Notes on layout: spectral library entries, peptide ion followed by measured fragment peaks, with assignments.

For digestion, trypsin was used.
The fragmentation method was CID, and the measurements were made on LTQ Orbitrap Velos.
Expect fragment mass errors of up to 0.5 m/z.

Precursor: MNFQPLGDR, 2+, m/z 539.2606
m/z=175.13, I=0.01
m/z=200.99, I=0.02
m/z=229.06, I=0.02 b2-NH3
m/z=246.04, I=0.15 b2
m/z=276.15, I=0.04
m/z=290.15, I=0.01
m/z=334.25, I=0.02
m/z=347.18, I=0.07 y3
m/z=348.25, I=0.02
m/z=365.25, I=0.01
m/z=375.23, I=0.01
m/z=376.14, I=0.03 b3-NH3
m/z=390.22, I=0.02
m/z=393.19, I=0.14 b3
m/z=394.19, I=0.02 b3 isotope
m/z=410.20, I=0.04
m/z=416.78, I=0.06 y7 2+
m/z=418.19, I=0.01
m/z=460.31, I=0.02 y4
m/z=465.19, I=0.01
m/z=473.88, I=0.04 y8 2+
m/z=476.22, I=0.02
m/z=493.07, I=0.02
m/z=503.35, I=0.03 b4-H2O
m/z=504.24, I=0.13 b4-NH3
m/z=505.23, I=0.02 b4-NH3 isotope
m/z=506.13, I=0.03
m/z=508.51, I=0.01
m/z=515.46, I=0.03
m/z=516.49, I=0.02
m/z=517.41, I=0.02
m/z=521.32, I=0.42 b4
m/z=522.23, I=0.10 b4 isotope
m/z=522.84, I=0.01
m/z=526.98, I=0.03
m/z=529.62, I=0.04
m/z=530.49, I=0.14 precursor-H2O 2+
m/z=531.29, I=0.01
m/z=557.34, I=1.00 y5
m/z=558.30, I=0.14 y5 isotope
m/z=559.00, I=0.01
m/z=601.19, I=0.01
m/z=663.41, I=0.01
m/z=667.46, I=0.01
m/z=668.47, I=0.03 y6-NH3
m/z=670.18, I=0.01
m/z=685.41, I=0.25 y6
m/z=686.36, I=0.04 y6 isotope
m/z=714.27, I=0.04 b6-NH3
m/z=715.35, I=0.02 b6-NH3 isotope
m/z=731.40, I=0.04 b6
m/z=815.49, I=0.01
m/z=818.45, I=0.01
m/z=832.47, I=0.35 y7
m/z=833.46, I=0.08 y7 isotope
m/z=864.51, I=0.01
m/z=877.58, I=0.01
m/z=903.53, I=0.01
m/z=946.50, I=0.06 y8
m/z=947.50, I=0.01 y8 isotope
m/z=957.47, I=0.02
Certainty: 0.99

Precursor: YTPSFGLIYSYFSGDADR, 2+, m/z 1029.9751
m/z=502.30, I=0.03
m/z=615.44, I=0.03
m/z=620.36, I=0.04 y6
m/z=721.27, I=0.02
m/z=748.68, I=0.08
m/z=749.36, I=0.02
m/z=766.38, I=0.04 b7
m/z=767.32, I=0.08 y7
m/z=768.27, I=0.02 y7 isotope
m/z=778.38, I=0.03
m/z=833.51, I=0.03
m/z=835.48, I=0.02
m/z=852.59, I=0.03
m/z=861.62, I=0.07 b8-H2O
m/z=862.60, I=0.04 b8-H2O isotope
m/z=879.49, I=0.06 b8
m/z=880.47, I=0.03 b8 isotope
m/z=882.38, I=0.02
m/z=889.26, I=0.07
m/z=893.04, I=0.02
m/z=898.17, I=1.00 y16 2+
m/z=901.73, I=0.02
m/z=909.23, I=0.03
m/z=911.56, I=0.03
m/z=930.51, I=0.06 y8
m/z=940.70, I=0.02
m/z=957.53, I=0.04
m/z=958.24, I=0.02
m/z=959.37, I=0.06
m/z=970.18, I=0.03
m/z=981.87, I=0.03
m/z=985.64, I=0.02
m/z=993.60, I=0.03
m/z=994.51, I=0.05
m/z=999.28, I=0.02
m/z=1003.62, I=0.03
m/z=1006.65, I=0.03
m/z=1008.02, I=0.02
m/z=1009.88, I=0.03
m/z=1011.51, I=0.13
m/z=1012.57, I=0.06
m/z=1016.77, I=0.03
m/z=1017.44, I=0.19 y9
m/z=1018.42, I=0.04 y9 isotope
m/z=1056.89, I=0.02
m/z=1111.71, I=0.03 b10-H2O
m/z=1149.22, I=0.02
m/z=1162.65, I=0.03
m/z=1180.59, I=0.29 y10
m/z=1181.59, I=0.06 y10 isotope
m/z=1217.56, I=0.02
m/z=1265.48, I=0.04
m/z=1293.50, I=0.15 y11
m/z=1294.69, I=0.11 y11 isotope
m/z=1356.40, I=0.02
m/z=1367.02, I=0.02
m/z=1406.81, I=0.03 y12
m/z=1439.67, I=0.03 b12
m/z=1440.80, I=0.03
m/z=1463.72, I=0.11 y13
m/z=1464.71, I=0.05 y13 isotope
m/z=1526.85, I=0.06 b13
m/z=1610.77, I=0.04 y14
m/z=1795.81, I=0.03
Certainty: 0.99

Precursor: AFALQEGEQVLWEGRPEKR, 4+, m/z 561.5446
m/z=191.07, I=0.03 a2
m/z=219.15, I=0.03 b2
m/z=233.14, I=0.01
m/z=261.14, I=0.01
m/z=290.12, I=0.02 b3
m/z=371.61, I=0.01
m/z=375.29, I=0.01
m/z=391.07, I=0.02
m/z=403.21, I=0.02 b4
m/z=436.42, I=0.03 y7 2+
m/z=460.69, I=0.02
m/z=466.93, I=0.01
m/z=504.46, I=0.03
m/z=507.26, I=0.03
m/z=511.89, I=0.01
m/z=529.14, I=0.14 y4 or y8 2+
m/z=529.89, I=0.07
m/z=531.30, I=0.02
m/z=532.26, I=0.01
m/z=536.31, I=0.01
m/z=537.41, I=0.03 b10 2+
m/z=538.31, I=0.02
m/z=539.29, I=0.01
m/z=543.65, I=0.03
m/z=544.31, I=0.03
m/z=547.41, I=0.01
m/z=549.58, I=0.01
m/z=550.42, I=0.01
m/z=552.22, I=0.02
m/z=553.03, I=0.02
m/z=586.04, I=0.15 y9 2+
m/z=586.81, I=0.01
m/z=602.80, I=0.01
m/z=608.68, I=0.11 y15-H2O 3+ or y15-NH3 3+
m/z=609.43, I=0.02
m/z=614.58, I=0.18 y15 3+
m/z=635.64, I=0.07 y10 2+
m/z=652.29, I=0.22 y16 3+
m/z=660.44, I=0.01
m/z=670.09, I=0.05
m/z=671.57, I=0.03
m/z=675.98, I=1.00 y17 3+
m/z=676.86, I=0.04
m/z=699.56, I=0.05 y11 2+
m/z=700.53, I=0.02
m/z=706.87, I=0.04
m/z=707.61, I=0.01
m/z=725.07, I=0.03
m/z=728.16, I=0.01
m/z=748.47, I=0.02
m/z=749.47, I=0.01
m/z=756.55, I=0.07
m/z=792.73, I=0.03 y13 2+
m/z=804.55, I=0.02
m/z=857.20, I=0.04 y14 2+
m/z=858.01, I=0.01
m/z=861.53, I=0.04
m/z=862.54, I=0.02
m/z=921.28, I=0.02 y15 2+
m/z=922.05, I=0.01
m/z=974.40, I=0.02 b9
m/z=975.49, I=0.01 b9 isotope
m/z=1073.60, I=0.02
m/z=1074.70, I=0.01
Certainty: 0.99

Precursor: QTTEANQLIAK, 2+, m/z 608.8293
m/z=218.08, I=0.03 y2
m/z=331.25, I=0.03
m/z=407.13, I=0.02
m/z=425.22, I=0.02
m/z=443.27, I=0.02 b4-NH3
m/z=444.36, I=0.03 y4
m/z=494.47, I=0.02
m/z=514.29, I=0.02
m/z=572.40, I=0.03 y5
m/z=573.54, I=0.02
m/z=579.89, I=0.02
m/z=582.45, I=0.06
m/z=591.11, I=0.16
m/z=591.96, I=0.04
m/z=596.98, I=0.01
m/z=600.02, I=1.00 precursor-H2O 2+
m/z=600.81, I=0.02
m/z=686.51, I=0.07 y6
m/z=687.53, I=0.01 y6 isotope
m/z=756.37, I=0.02 b7-NH3
m/z=757.53, I=0.08 y7
m/z=758.61, I=0.02 y7 isotope
m/z=832.43, I=0.01
m/z=869.38, I=0.06
m/z=870.38, I=0.01
m/z=886.66, I=0.02
m/z=981.81, I=0.01
m/z=982.57, I=0.04 b9-NH3
m/z=983.62, I=0.01 b9-NH3 isotope
m/z=987.59, I=0.04 y9
m/z=988.70, I=0.01 y9 isotope
m/z=1053.62, I=0.01
Certainty: 0.99